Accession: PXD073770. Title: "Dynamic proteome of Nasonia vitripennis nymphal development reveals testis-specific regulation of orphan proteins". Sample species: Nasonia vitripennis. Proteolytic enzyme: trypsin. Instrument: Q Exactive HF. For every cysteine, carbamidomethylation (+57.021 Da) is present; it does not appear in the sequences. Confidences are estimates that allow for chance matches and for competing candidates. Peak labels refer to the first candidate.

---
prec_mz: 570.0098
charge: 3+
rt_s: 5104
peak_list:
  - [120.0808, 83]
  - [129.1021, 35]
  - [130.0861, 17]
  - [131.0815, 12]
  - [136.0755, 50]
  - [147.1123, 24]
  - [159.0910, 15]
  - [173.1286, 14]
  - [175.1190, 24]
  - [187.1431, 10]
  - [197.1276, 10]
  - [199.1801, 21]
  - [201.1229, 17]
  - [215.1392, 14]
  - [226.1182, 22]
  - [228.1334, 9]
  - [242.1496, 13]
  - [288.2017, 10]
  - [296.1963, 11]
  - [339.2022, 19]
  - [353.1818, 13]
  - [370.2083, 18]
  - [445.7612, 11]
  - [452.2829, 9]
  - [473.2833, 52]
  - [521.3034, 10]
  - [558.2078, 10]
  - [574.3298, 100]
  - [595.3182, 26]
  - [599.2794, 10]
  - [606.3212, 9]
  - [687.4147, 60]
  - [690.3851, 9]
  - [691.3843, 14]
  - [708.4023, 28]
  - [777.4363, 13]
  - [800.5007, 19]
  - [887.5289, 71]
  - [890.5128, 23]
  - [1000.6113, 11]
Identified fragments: 175.1190 y1 +R, 288.2017 y2 +I, 473.2833 y4 +GQ, 574.3298 y5 +T, 687.4147 y6 +I, 800.5007 y7 +L, 887.5289 y8 +S, 1000.6113 y9 +I, 242.1496 b2 +QL, 370.2083 b3 +Q, 595.3182 b5 +PQ, 708.4023 b6 +I, 353.1818 b3-NH3, 890.5128 b8-H2O, 173.1286 internal IS-CO, 187.1431 internal IT-CO, 197.1276 internal IT-H2O, 201.1229 internal IS, 215.1392 internal IT, 226.1182 internal QP, 339.2022 internal LQP, 452.2829 internal PQII
Top hit: QLQPQIISLITGQIR - 99%
Modifications: none | Theoretical neutral mass: 1707.0043 Da | Error: +1.9 ppm | Intensity explained: 62% | Bonds covered: 11 of 14 | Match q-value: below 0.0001 | Measured neutral mass: 1707.008 Da | Order taken from the database: Q1-L2, P4-Q5, G12-Q13